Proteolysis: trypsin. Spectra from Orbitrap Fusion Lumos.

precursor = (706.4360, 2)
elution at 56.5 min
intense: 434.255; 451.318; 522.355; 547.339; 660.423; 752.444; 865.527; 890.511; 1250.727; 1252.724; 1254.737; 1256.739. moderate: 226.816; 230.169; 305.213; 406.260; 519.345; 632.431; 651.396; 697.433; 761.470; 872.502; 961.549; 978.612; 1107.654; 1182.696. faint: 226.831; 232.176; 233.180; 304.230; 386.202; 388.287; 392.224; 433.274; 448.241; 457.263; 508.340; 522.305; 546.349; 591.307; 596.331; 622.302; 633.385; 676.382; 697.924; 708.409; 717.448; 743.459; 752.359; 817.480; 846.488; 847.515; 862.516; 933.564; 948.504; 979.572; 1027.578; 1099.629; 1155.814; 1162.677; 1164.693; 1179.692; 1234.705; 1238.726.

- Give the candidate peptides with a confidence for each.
  [+304.2071]-EIITEAK[+304.2071], secure

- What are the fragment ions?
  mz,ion
434.255,b1
547.339,b2
660.423,b3
752.444,y4
522.355,y2
890.511,b5
451.318,y1
865.527,y5
761.470,b4
961.549,b6
978.612,y6
651.396,y3
305.213,cleaved tag
406.260,a1
519.345,a2
872.502,b5-H2O
697.433,precursor-H2O++
632.431,a3
862.516,a5
743.459,b4-H2O
633.385,y3-H2O
847.515,y5-H2O
697.924,precursor-NH3++
457.263,int. IITE

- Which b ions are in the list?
  b1, b2, b3, b4, b5 and b6.

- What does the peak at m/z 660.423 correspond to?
  Assignment for m/z 660.423: b3, i.e. the first 3 residues (EII), charge 1+.

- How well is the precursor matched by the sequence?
  From the calculated m/z, 706.4362, an error of -0.3 ppm follows.